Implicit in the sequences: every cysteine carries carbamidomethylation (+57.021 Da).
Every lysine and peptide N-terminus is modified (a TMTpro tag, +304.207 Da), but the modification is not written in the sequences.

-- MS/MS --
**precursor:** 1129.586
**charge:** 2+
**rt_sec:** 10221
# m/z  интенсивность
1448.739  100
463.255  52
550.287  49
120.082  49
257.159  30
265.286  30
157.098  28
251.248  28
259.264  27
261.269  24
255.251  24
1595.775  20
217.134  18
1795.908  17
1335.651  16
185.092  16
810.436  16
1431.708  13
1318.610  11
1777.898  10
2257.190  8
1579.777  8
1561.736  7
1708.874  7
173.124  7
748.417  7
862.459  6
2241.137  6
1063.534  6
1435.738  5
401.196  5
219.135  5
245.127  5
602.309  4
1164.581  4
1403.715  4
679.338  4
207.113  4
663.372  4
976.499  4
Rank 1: SLNENNSTGNIFISPFSI (0.99)
Elemental formula: C94[13C]7H157N23[15N]2O33 | Calculated monoisotopic mass: 2257.1551 Da | Matched intensity: 67% | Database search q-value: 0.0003 | From protein: Leukocyte elastase inhibitor (Serpinb1, G3GWX6) | Observed mass: 2257.157 Da | Termini: one end was not made by the enzyme | Residues the ladder does not order: S1-E4, G9-N10, P15-F16, S17-I18
Peak assignments: 120.08 F immonium, 157.10 internal SP-CO, 185.09 internal SP, 217.13 internal PF-CO, 219.14 y2, 245.13 internal PF, 463.26 y4, 550.29 y5, 663.37 y6, 748.42 b4, 810.44 y7, 862.46 b5, 976.50 b6, 1063.53 b7, 1164.58 b8, 1318.61 b10-NH3, 1335.65 b10, 1431.71 b11-NH3, 1448.74 b11, 1595.78 b12, 1708.87 b13, 1777.90 b14-H2O, 1795.91 b14

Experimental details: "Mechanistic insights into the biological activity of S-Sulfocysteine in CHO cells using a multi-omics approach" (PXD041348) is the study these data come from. The biological source of the sample is Cricetulus griseus. Conditions of this sample: run type: fraction series; strain: CHO-K1 GS; material: cells; extract: tryptic peptides, high pH reversed-phase fraction; fraction: fraction 3. Protease used: trypsin. Instrument = timsTOF Pro.